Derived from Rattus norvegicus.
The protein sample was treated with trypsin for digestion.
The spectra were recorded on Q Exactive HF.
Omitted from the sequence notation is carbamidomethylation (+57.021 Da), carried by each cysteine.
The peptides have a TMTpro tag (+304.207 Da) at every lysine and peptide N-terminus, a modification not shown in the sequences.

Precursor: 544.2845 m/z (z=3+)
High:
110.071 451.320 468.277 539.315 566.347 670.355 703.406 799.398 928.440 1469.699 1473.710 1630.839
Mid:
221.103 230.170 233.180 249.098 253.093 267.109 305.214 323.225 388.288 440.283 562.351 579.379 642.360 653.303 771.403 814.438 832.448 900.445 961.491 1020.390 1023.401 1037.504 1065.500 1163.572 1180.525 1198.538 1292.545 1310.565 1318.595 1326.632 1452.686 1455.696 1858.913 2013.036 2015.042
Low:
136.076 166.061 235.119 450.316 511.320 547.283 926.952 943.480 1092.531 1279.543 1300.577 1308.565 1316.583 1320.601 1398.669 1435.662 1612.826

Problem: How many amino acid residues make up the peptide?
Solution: Its length is 8 residues.

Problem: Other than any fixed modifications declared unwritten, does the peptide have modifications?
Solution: No, none.

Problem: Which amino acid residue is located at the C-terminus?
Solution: Lysine, written K.

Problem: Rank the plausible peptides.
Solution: YAMEEHDK
Assignment confidence: 99%
Runners-up: -

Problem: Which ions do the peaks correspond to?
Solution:
110.071: imm. H
136.076: imm. Y
249.098: int. EH-H2O
253.093: int. HD
267.109: int. EH
305.214: tag ion
440.283: a1
451.320: y1
468.277: b1
511.320: a2
539.315: b2
566.347: y2
642.360: a3
670.355: b3
703.406: y3
771.403: a4
799.398: b4
814.438: y4-H2O
832.448: y4
900.445: a5
928.440: b5
943.480: y5-H2O
961.491: y5
1037.504: a6
1065.500: b6
1092.531: y6
1163.572: y7
1180.525: b7
1630.839: p

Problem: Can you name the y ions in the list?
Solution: y1, y2, y3, y4, y5, y6 and y7.

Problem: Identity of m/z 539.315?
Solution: m/z 539.315 corresponds to b2, i.e. the first 2 residues (YA), charge 1+.

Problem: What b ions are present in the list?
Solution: b1, b2, b3, b4, b5, b6 and b7.